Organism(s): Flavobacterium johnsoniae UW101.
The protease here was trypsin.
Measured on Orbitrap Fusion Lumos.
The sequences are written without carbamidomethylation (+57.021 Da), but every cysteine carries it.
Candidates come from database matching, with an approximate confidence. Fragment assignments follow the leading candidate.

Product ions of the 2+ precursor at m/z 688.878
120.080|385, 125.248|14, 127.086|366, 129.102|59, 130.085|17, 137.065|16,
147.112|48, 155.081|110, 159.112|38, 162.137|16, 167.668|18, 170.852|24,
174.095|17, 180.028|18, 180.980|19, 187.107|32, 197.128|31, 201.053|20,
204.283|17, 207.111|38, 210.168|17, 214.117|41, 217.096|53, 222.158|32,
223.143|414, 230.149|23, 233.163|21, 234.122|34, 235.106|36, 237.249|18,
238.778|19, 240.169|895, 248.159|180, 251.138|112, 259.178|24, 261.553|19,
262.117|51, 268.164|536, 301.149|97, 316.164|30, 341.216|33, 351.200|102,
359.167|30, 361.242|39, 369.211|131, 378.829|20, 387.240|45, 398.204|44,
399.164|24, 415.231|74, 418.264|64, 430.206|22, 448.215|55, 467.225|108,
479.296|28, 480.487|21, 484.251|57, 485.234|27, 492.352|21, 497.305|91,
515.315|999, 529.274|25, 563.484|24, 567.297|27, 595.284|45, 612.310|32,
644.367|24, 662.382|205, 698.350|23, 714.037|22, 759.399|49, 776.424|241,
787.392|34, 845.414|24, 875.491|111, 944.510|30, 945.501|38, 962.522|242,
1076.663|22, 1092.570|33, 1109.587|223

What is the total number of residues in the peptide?
12 residues.

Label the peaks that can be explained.
y1 = 147.112, y2 = 248.159, y3 = 361.242, y4 = 418.264, y5 = 515.315, y6 = 662.382, y7 = 776.424, y8 = 875.491, y9 = 962.522, y10 = 1109.587, b1 = 155.081, b2 = 268.164, b3 = 415.231, y1-H2O = 129.102, y1-NH3 = 130.085, y2-H2O = 230.149, y5-H2O = 497.305, y6-H2O = 644.367, y7-NH3 = 759.399, y9-H2O = 944.510, y9-NH3 = 945.501, y10-NH3 = 1092.570, b2-NH3 = 251.138, b3-NH3 = 398.204, b4-H2O = 484.251, b4-NH3 = 485.234, b6-NH3 = 698.350, b7-NH3 = 845.414, a1 = 127.086, a2 = 240.169, a3 = 387.240, internal-SV-CO = 159.112, internal-SV = 187.107, internal-FS-CO = 207.111, internal-VN = 214.117, internal-FS-H2O = 217.096, internal-NF-CO = 234.122, internal-FS = 235.106, internal-NF = 262.117, internal-SVN = 301.149, internal-NFP = 359.167, internal-PGLT = 369.211, internal-FSVN = 448.215, imm. F = 120.080

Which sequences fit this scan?
(+26)-QLFSVNFPGLTK
P(correct): 85%